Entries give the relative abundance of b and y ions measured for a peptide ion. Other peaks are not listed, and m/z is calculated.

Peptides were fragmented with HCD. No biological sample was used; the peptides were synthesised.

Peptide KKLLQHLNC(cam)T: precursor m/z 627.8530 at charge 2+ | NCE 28
- 120.066;10 "y1"
- 257.197;32 "b2"
- 280.096;68 "y2"
- 370.281;25 "b3"
- 374.745;3 "b6++"
- 394.139;36 "y3"
- 431.287;9 "b7++"
- 483.365;25 "b4"
- 488.309;42 "b8++"
- 507.223;13 "y4"
- 563.805;30 "y9++"
- 568.324;100 "b9++"
- 611.424;29 "b5"
- 644.282;54 "y5"
- 748.483;28 "b6"
- 772.341;17 "y6"
- 861.567;43 "b7"
- 885.425;22 "y7"
- 975.610;30 "b8"
- 998.509;46 "y8"
- 1126.604;16 "y9"

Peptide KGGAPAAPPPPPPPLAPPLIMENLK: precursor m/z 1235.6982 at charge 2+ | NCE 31
- 147.113;4 "y1"
- 186.124;1 "b2"
- 260.197;4 "y2"
- 314.182;7 "b4"
- 374.240;7 "y3"
- 411.235;7 "b5"
- 482.272;10 "b6"
- 503.282;6 "y4"
- 553.309;100 "b7"
- 568.317;1 "b13++"
- 634.323;12 "y5"
- 650.362;27 "b8"
- 673.385;1 "b15++"
- 708.904;6 "b16++"
- 716.915;12 "y13++"
- 747.407;19 "y6"
- 757.430;3 "b17++"
- 765.442;31 "y14++"
- 813.968;33 "y15++"
- 844.468;12 "b10"
- 862.498;64 "b19++"
- 911.021;18 "y17++"
- 941.520;7 "b11"
- 957.544;3 "y8"
- 959.547;33 "y18++"
- 1038.573;6 "b12"
- 1054.597;52 "y9"
- 1125.634;6 "y10"
- 1335.771;6 "y12"
- 1345.763;4 "b15"
- 1416.800;30 "b16"
- 1432.823;12 "y13"
- 1513.853;1 "b17"
- 1529.876;22 "y14"
- 1626.929;19 "y15"
- 1723.982;30 "y16"
- 1821.034;9 "y17"
- 1837.073;1 "b20"
- 1918.087;12 "y18"

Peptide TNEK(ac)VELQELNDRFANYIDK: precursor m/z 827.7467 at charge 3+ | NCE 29
- 147.113;15 "y1"
- 216.098;41 "b2"
- 262.140;28 "y2"
- 345.140;24 "b3"
- 375.224;10 "y3"
- 513.772;3 "y8++"
- 515.246;24 "b4"
- 538.287;6 "y4"
- 614.314;8 "b5"
- 628.307;6 "y10++"
- 652.330;5 "y5"
- 684.849;10 "y11++"
- 723.367;3 "y6"
- 743.357;2 "b6"
- 749.370;12 "y12++"
- 813.400;24 "y13++"
- 869.942;42 "y14++"
- 870.436;36 "y7"
- 934.463;100 "y15++"
- 983.997;88 "y16++"
- 984.500;94 "b8"
- 1026.537;6 "y8"
- 1069.050;41 "y17++"
- 1133.571;30 "y18++"
- 1141.564;1 "y9"
- 1190.593;2 "y19++"
- 1255.607;4 "y10"
- 1368.691;4 "y11"
- 1497.733;3 "y12"

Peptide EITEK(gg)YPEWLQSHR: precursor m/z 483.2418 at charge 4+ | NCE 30
- 175.119;11 "y1"
- 200.109;2 "y3++"
- 243.134;6 "b2"
- 264.138;2 "y4++"
- 312.178;6 "y2"
- 320.680;2 "y5++"
- 351.514;19 "y8+++"
- 399.210;29 "y3"
- 413.720;14 "y6++"
- 478.241;10 "y7++"
- 526.767;100 "y8++"
- 527.268;99 "y4"
- 563.278;4 "y12+++"
- 608.299;12 "y9++"
- 640.353;35 "y5"
- 729.368;5 "y10++"
- 826.432;41 "y6"
- 878.425;2 "b6"
- 955.474;15 "y7"
- 1052.527;4 "y8"

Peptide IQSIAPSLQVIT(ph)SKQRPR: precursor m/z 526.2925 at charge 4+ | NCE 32
- 175.119;10 "y1"
- 242.150;69 "b2"
- 329.182;27 "b3"
- 386.233;19 "y6++"
- 442.266;18 "b4"
- 469.261;9 "y11+++"
- 513.303;47 "b5"
- 530.622;64 "y13+++"
- 533.282;26 "y8++"
- 554.301;20 "y14+++"
- 582.816;72 "y9++"
- 646.845;16 "y10++"
- 697.388;32 "b7"
- 703.387;19 "y11++"
- 771.458;11 "y6"
- 795.430;100 "y13++"
- 830.948;60 "y14++"

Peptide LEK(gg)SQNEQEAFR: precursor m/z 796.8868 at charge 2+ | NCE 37
- 175.119;21 "y1"
- 243.134;3 "b2"
- 322.187;11 "y2"
- 393.224;28 "y3"
- 485.272;22 "b3"
- 522.267;17 "y4"
- 650.326;24 "y5"
- 779.368;22 "y6"
- 893.411;38 "y7"
- 1021.470;31 "y8"
- 1108.502;100 "y9"
- 1350.640;17 "y10"